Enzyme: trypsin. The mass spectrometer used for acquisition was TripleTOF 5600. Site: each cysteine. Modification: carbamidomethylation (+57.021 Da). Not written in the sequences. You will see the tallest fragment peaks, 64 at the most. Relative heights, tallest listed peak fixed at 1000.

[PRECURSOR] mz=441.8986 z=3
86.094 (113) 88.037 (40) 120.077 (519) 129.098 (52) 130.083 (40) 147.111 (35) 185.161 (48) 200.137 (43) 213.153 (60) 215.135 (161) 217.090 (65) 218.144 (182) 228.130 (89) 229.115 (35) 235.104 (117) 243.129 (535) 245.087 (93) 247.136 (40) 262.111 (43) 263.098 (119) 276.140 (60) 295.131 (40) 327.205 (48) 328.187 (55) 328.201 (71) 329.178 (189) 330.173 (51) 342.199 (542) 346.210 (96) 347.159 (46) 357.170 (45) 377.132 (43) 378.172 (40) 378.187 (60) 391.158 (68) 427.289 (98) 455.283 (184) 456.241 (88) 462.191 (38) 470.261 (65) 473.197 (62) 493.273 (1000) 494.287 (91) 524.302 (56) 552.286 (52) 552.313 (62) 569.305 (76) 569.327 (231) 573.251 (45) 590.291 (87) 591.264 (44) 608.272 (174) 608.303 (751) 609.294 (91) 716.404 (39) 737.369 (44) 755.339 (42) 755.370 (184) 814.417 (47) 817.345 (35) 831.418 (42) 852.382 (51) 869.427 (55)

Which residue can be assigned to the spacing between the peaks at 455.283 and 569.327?
For a gap of 114.044, the match is asparagine (N), with residue mass 114.043.

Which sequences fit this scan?
VEILNEHRGEK [probable, 85%]

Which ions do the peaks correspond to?
342.199  b3
569.327  b5
455.283  b4
755.370  y6
86.094  imm L/I
427.289  a4
609.294  y5-17
378.187  y6(2+)
869.427  y7
852.382  y7-17
737.369  y6-18
130.083  y1-17
147.111  y1
229.115  b2

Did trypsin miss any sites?
1: after R8.

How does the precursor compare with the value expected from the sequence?
m/z calculated: 441.9054. Resulting error: -15.3 ppm.

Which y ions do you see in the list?
y1, y6 and y7.

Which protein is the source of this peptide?
Structural maintenance of chromosomes protein 4 (SMC4, Q9NTJ3), residues 274 to 284.